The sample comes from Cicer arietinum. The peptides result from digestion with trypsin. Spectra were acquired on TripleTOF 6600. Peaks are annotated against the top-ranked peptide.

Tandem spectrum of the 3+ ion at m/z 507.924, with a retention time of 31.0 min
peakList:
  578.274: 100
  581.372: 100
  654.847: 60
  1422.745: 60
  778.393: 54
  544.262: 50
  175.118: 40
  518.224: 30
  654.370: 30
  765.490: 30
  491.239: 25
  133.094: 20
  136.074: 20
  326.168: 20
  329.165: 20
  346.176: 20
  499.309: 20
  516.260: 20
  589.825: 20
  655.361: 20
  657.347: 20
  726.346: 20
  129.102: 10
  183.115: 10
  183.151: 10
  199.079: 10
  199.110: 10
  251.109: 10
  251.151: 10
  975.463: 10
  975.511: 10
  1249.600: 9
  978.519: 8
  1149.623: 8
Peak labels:
* 129.10 = y1-H2O+
* 491.24 = y5+
* 516.26 = a6+
* 544.26 = b6+
* 578.27 = y6+
* 657.35 = b7+
* 726.35 = b8-H2O+
* 778.39 = y8+
* 978.52 = y10+
Plausible peptides:
1. AAAC[+57.0215]GLLSSLSAASDK	90%
Modifications: carbamidomethylation on C4; Theoretical neutral mass: 1520.7505 Da; Intensity explained: 34%; Bond coverage: 5 of 15; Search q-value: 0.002; From protein: Phosphoglucan, water dikinase, chloroplastic isoform X1 (LOC101503946, A0A1S2Y1U7); Residues: 864-879; Protein's organism: Cicer arietinum; Precursor neutral mass: 1520.750 Da; Order taken from the database: A1-L6, S9-L10, A12-K16